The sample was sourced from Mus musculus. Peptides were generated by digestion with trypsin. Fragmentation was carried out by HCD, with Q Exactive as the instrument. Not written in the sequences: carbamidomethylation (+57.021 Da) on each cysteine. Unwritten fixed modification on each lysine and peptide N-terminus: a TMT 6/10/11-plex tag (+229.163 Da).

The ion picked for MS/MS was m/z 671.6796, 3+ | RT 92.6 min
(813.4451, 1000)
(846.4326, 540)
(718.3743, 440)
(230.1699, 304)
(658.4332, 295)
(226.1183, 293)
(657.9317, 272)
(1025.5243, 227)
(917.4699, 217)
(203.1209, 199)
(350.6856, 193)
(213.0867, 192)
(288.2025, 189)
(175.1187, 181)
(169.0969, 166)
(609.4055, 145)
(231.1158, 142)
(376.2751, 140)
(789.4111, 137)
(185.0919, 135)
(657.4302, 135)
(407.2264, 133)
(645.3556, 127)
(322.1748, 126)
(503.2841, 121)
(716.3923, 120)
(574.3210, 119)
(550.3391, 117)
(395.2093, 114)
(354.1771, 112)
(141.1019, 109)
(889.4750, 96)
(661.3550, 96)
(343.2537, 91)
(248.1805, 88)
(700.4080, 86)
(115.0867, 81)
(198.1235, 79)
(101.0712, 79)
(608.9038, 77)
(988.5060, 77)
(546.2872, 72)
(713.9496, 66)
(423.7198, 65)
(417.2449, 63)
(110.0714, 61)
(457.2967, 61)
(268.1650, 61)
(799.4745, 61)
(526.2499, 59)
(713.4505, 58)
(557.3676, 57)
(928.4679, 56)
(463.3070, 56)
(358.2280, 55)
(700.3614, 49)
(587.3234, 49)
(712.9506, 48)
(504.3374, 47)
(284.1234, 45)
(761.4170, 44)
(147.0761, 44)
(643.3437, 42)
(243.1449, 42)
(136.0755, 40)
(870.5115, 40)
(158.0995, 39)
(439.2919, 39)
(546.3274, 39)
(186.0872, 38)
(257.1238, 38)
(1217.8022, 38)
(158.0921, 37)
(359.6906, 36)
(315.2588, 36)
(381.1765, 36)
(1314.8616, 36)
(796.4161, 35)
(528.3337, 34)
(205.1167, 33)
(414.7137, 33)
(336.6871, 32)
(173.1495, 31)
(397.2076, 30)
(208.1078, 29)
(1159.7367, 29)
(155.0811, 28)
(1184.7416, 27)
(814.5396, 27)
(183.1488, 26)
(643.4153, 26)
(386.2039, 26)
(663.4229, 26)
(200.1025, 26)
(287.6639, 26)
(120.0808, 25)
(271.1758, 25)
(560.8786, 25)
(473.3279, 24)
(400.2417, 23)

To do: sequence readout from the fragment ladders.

The precursor at m/z 671.6796, charge 3+, has a neutral mass of 2012.017 Da.

y ladder from the C-terminus, baseline water + proton = 19.018:
y1 175.1187: +156.1009 = R
y2 288.2025: +113.0838 = L/I
y3 417.2449: +129.0424 = E
y4 546.2872: +129.0423 = E
y5 645.3556: +99.0684 = V
y6 716.3923: +71.0367 = A
y7 813.4451: +97.0528 = P
y8 928.4679: +115.0228 = D
y9 1025.5243: +97.0564 = P
Interval from the last y ion to the full peptide (MH+): 987.50 = a gap that this step does not resolve

b series read N-terminus first; origin at a proton (1.007):
b1 343.2537: +342.2464 = L/I with the terminal +229.16
b2 503.2841: +160.0304 = C(+57.02)
b3 574.3210: +71.0369 = A
b4 661.3550: +87.0340 = S
b5 718.3743: +57.0193 = G
b6 789.4111: +71.0368 = A
b7 846.4326: +57.0215 = G
b8 917.4699: +71.0373 = A
b9 988.5060: +71.0361 = A

Match: LCASGAGAAPDPAVEEIR, calculated mass 2012.020 Da. The ladders do not distinguish L from I.

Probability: 99%
Peak identities: y(1)+ (175.12), y(2)+ (288.20), y(3)+ (417.24), y(4)+ (546.29), y(5)+ (645.36), y(6)+ (716.39), y(7)+ (813.45), y(7)++ (407.23), y(8)+ (928.47), y(9)+ (1025.52), b(1)+ (343.25), b(2)+ (503.28), b(3)+ (574.32), b(4)+ (661.36), b(5)+ (718.37), b(6)+ (789.41), b(7)+ (846.43), b(8)+ (917.47), b(9)+ (988.51), y(1)-NH3+ (158.09), y(2)-NH3+ (271.18), y(7)-NH3+ (796.42), b(4)-H2O+ (643.34), b(5)-H2O+ (700.36), a(1)+ (315.26), a(3)+ (546.33), a(6)+ (761.42), a(8)+ (889.48), internal AP-CO (141.10), internal AP (169.10), internal PD-CO (185.09), internal GAG (186.09), internal AGA (200.10), internal PD (213.09), internal GAGA (257.12), internal PAV (268.17), internal APD (284.12), internal APDP (381.18), internal PAVE (397.21), internal PAVEE (526.25), cleaved tag (230.17)